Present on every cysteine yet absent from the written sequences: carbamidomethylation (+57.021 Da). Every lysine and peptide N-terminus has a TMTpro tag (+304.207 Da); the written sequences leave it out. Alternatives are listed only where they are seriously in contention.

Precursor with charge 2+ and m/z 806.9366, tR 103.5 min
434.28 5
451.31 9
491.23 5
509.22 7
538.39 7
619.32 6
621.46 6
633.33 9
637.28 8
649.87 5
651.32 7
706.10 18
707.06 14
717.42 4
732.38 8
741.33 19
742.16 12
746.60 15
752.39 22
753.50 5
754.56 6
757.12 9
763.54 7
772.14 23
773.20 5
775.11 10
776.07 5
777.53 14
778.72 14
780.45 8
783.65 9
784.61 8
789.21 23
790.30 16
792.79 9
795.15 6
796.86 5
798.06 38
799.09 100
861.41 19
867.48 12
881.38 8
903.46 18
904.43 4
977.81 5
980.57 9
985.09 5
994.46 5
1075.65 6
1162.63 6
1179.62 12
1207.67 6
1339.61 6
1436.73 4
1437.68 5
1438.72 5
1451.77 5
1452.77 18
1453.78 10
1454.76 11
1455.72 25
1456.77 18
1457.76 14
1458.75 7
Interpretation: EGQIEPSFVFR, firm
Formula: C68[13C]7H114N16[15N]2O21
Calculated mass: 1611.8581 Da
Cleavages seen: 6 of 10
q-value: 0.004
Protein's organism: Homo sapiens
Measured neutral mass: 1611.859 Da
Identified fragments: 752.39 y6, 881.38 y7, 994.46 y8, 1179.62 y10, 434.28 b1, 491.23 b2, 619.32 b3, 732.38 b4, 861.41 b5, 1438.72 b10, 637.28 y5-H2O, 1162.63 y10-NH3, 798.06 precursor-H2O^2+, 753.50 y6 M+1

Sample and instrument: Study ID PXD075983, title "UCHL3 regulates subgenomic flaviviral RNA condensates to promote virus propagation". Source organism: Homo sapiens. The sample: strain: HEK293; material: streptavidin pulldown of cell lysate; extract: biotinylated proteins (BASU proximity labelling, streptavidin enrichment); mixed conditions: ZIKV sfRNA-BoxB or control RNA motif, Zika virus or mock infection. The enzyme used for digestion was trypsin. The instrument in this experiment was Q Exactive HF; ions were fragmented by CID. Fragment masses are of low resolution, good to about 0.5 m/z.